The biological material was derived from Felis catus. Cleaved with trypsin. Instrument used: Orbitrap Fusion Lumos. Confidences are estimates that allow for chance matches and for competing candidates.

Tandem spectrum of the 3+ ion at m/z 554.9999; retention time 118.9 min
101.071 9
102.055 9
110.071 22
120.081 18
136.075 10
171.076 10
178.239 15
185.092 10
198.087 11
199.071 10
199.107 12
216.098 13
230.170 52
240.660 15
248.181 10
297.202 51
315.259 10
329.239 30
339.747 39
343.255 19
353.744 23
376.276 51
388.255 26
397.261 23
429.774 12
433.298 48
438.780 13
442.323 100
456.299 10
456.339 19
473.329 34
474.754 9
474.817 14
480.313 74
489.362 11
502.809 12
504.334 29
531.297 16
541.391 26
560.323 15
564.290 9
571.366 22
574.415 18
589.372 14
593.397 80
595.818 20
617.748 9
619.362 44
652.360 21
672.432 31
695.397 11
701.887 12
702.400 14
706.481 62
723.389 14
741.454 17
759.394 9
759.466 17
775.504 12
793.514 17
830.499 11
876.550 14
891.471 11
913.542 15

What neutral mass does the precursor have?
That works out to 1661.978 Da: (m/z − 1.00728) × 3.

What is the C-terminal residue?
Lysine, K.

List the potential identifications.
(tmt)-VIVMSATLDAGK(tmt)
Confidence: confident

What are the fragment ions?
376.276 [y1+], 433.298 [y2+], 504.334 [y3+], 619.362 [y4+], 329.239 [b1+], 442.323 [b2+], 541.391 [b3+], 672.432 [b4+], 759.466 [b5+], 830.499 [b6+], 741.454 [b5-H2O+], 913.542 [b7-H2O+], 230.170 [intact tag]

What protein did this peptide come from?
RNA helicase (DHX15, A0ABI7YXM1), residues 380 to 391.

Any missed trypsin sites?
Zero missed sites.